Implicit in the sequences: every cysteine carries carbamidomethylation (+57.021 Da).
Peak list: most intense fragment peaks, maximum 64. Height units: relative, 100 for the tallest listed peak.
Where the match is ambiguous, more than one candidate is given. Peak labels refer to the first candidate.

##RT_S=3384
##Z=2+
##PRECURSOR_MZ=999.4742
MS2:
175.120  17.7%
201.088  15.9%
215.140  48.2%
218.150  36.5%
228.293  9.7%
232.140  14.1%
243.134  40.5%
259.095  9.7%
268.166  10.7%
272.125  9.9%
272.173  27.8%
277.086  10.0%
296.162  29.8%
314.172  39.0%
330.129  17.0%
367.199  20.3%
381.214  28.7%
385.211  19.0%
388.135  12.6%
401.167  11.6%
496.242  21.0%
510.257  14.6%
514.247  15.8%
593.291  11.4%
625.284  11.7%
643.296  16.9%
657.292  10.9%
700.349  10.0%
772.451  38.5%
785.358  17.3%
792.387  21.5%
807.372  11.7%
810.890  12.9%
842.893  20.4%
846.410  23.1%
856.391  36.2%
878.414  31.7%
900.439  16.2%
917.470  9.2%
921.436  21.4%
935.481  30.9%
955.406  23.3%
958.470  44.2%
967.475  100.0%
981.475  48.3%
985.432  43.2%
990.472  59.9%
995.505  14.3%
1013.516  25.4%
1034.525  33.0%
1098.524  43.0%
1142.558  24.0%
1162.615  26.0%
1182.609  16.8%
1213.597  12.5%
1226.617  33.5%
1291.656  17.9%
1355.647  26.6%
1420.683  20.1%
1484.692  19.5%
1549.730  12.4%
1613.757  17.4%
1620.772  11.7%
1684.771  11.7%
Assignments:
201.088  int(AE)
215.140  a2
218.150  y2
243.134  b2
259.095  int(EE)
272.125  int(AAE)
277.086  int(M(+15.99)E)
296.162  b3-H2O
314.172  b3
330.129  int(AEE)
367.199  b4-H2O
381.214  y3
385.211  b4
388.135  int(EEE)
401.167  int(AAEE)
496.242  b5-H2O
510.257  y4
514.247  b5
593.291  y5-CH4SO
625.284  b6-H2O
643.296  b6
657.292  y5
785.358  y6
792.387  y7-CH4SO
807.372  y13++
810.890  y14-CH4SO++
842.893  y14++
846.410  y15-CH4SO++
856.391  y7
878.414  y15++
900.439  b8
921.436  y8-CH4SO
967.475  precursor-CH4SO++
985.432  y8
990.472  precursor-H2O++
995.505  b9-H2O
1013.516  b9
1034.525  y9-CH4SO
1098.524  y9
1142.558  b10
1162.615  y10-CH4SO
1213.597  b11
1226.617  y10
1291.656  y11-CH4SO
1355.647  y11
1484.692  y12
1613.757  y13
1620.772  y14-CH4SO
1684.771  y14
Best match: ELAAEEEKLEAQM(+15.99)EYAK
Reliability: 0.99
Close rivals: none
PTMs: oxidation on M13
Molecular formula: C85H136N20O33S
Monoisotopic mass: 1996.9299 Da
Error: +2.0 ppm
Matched intensity: 78%
Cleavages seen: 14 of 16
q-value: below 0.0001

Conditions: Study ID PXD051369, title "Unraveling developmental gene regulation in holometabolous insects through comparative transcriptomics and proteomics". The sample comes from Bombyx mori. The sample: material: whole animal; time: pupa, day 3 post-pupation; stage: pupa. The digesting enzyme was trypsin. Fragmentation: HCD; instrument: Orbitrap Exploris 480.